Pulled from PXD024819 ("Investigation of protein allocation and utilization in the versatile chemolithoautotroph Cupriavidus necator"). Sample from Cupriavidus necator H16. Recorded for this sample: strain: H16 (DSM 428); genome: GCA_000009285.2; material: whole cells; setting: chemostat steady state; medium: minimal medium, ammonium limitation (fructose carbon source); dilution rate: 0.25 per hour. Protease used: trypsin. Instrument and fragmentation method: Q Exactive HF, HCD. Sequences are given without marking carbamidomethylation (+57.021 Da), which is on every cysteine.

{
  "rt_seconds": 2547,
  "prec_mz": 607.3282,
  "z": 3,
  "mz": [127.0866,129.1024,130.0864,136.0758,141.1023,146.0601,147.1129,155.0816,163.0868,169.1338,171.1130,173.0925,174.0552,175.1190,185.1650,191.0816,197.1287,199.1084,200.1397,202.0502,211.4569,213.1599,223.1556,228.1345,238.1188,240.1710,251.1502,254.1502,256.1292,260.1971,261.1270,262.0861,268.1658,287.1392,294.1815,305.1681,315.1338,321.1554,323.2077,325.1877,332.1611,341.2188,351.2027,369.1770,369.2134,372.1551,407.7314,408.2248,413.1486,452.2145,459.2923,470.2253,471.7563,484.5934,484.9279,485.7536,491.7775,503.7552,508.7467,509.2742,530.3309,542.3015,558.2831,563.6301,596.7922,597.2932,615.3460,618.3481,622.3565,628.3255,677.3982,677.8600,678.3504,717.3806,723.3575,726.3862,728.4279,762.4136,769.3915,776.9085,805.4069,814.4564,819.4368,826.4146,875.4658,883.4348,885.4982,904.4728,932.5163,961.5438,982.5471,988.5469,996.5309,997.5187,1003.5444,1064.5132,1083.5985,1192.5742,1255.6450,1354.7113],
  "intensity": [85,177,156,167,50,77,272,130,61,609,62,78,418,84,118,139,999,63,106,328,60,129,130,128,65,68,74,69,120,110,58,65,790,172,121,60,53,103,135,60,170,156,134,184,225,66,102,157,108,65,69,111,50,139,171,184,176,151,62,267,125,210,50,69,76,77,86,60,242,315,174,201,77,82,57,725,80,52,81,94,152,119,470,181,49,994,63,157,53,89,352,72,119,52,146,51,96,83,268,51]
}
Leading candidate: [+26.0157]-LGATPVGDTPAHFAAQIK (prob. 0.85); something else (prob. 0.15)
Share of listed intensity explained: 49%
Organism: Cupriavidus necator
Stretches of unproven order: L1-G2, A15-Q16
Interpreted peaks:
- y1+, 147.1129
- y2+, 260.1971
- y4+, 459.2923
- y5+, 530.3309
- y6+, 677.3982
- y7+, 814.4564
- y7++, 407.7314
- y8+, 885.4982
- y9+, 982.5471
- y9++, 491.7775
- y10+, 1083.5985
- y10++, 542.3015
- y12+, 1255.6450
- y12++, 628.3255
- y13+, 1354.7113
- y13++, 677.8600
- y14++, 726.3862
- y15++, 776.9085
- b2+, 197.1287
- b3+, 268.1658
- b4+, 369.2134
- b7+, 622.3565
- y1-H2O+, 129.1024
- y1-NH3+, 130.0864
- y14-H2O++, 717.3806
- b4-H2O+, 351.2027
- a2+, 169.1338
- a3+, 240.1710
- a4+, 341.2188
- int(AT-H2O), 155.0816
- int(TP-CO), 171.1130
- int(AT), 173.0925
- int(TP), 199.1084
- int(PVG), 254.1502
- int(PVGD), 369.1770
- int(PVGDT), 470.2253